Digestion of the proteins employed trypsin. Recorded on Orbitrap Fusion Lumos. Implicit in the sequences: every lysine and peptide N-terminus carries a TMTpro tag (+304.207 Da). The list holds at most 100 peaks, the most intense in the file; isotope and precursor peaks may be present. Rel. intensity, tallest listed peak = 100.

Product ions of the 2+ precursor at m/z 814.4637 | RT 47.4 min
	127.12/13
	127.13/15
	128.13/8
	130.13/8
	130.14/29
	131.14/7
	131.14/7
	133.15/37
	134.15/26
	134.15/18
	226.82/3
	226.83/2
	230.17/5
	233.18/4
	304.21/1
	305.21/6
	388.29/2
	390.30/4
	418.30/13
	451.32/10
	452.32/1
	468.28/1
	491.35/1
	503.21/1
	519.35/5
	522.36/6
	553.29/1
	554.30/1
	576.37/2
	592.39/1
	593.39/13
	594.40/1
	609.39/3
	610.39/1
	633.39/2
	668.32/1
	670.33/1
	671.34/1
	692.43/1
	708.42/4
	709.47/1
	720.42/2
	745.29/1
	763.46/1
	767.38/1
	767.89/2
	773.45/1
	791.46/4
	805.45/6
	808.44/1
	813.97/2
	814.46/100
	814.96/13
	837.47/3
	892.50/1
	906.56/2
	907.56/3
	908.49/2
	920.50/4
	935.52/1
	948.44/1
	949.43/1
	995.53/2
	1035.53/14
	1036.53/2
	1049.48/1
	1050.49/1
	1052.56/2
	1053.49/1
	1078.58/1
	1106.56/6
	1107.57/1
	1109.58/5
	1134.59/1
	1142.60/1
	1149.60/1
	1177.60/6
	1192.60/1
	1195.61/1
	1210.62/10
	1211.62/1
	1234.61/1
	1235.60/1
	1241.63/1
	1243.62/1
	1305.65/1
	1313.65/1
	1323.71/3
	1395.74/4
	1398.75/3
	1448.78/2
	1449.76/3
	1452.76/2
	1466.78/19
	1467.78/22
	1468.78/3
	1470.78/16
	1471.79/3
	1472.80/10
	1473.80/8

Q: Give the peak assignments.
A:
reporter	127.12
reporter	127.13
reporter	128.13
reporter	130.13
reporter	130.14
reporter	131.14
reporter	131.14
reporter	133.15
reporter	134.15
reporter	134.15
intact tag	305.21
a1	390.30
b1	418.30
y1	451.32
y1 isotope	452.32
a2	491.35
b2	519.35
y2	522.36
b3	576.37
y3	593.39
y3 isotope	594.40
b4	633.39
a5	692.43
y4	708.42
b5	720.42
a6	763.46
b6-H2O	773.45
b6	791.46
prec-H2O++	805.45
prec++	814.46
prec++ isotope	814.96
y5	837.47
a7	892.50
b7	920.50
y7	995.53
b8	1035.53
b8 isotope	1036.53
y8	1052.56
b9	1106.56
b9 isotope	1107.57
y9	1109.58
a10	1149.60
b10	1177.60
y10-H2O	1192.60
y10	1210.62
y10 isotope	1211.62

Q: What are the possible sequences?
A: LTGGSAEDAAK
Certainty: 99%

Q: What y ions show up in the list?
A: y1, y2, y3, y4, y5, y7, y8, y9 and y10.

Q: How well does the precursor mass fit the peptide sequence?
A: Theoretical m/z 814.4610; mass error +3.3 ppm.

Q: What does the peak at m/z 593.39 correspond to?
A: Peak at m/z 593.39, assigned y3: the last 3 residues (AAK), charge 1+.